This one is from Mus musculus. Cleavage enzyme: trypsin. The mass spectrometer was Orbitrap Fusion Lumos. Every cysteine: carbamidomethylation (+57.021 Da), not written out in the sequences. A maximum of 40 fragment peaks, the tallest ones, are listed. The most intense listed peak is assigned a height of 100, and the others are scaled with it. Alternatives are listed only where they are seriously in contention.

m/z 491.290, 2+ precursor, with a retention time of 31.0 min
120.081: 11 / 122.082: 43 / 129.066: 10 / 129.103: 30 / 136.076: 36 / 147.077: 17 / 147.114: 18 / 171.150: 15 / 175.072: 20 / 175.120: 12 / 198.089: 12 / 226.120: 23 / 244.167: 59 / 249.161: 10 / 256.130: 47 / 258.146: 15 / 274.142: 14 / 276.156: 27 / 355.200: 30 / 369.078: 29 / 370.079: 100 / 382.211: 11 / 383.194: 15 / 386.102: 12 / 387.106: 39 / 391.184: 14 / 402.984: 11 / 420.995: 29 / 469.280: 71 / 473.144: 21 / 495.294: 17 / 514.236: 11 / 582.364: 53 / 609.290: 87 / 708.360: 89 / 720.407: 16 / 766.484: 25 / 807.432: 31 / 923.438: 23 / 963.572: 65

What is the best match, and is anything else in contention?
#1 QSAILPQPK (firm, 99%)

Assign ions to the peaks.
| m/z | ion |
|---|---|
| 147.114 | y1 |
| 244.167 | y2 |
| 469.280 | y4 |
| 582.364 | y5 |
| 766.484 | y7 |
| 129.103 | y1-H2O |
| 355.200 | y3-NH3 |
| 198.089 | b2-H2O |
| 382.211 | b4-H2O |
| 383.194 | b4-NH3 |
| 495.294 | b5-H2O |
| 720.407 | b7-H2O |

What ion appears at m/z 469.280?
That peak, m/z 469.280, is y4: the last 4 residues (PQPK), charge 1+.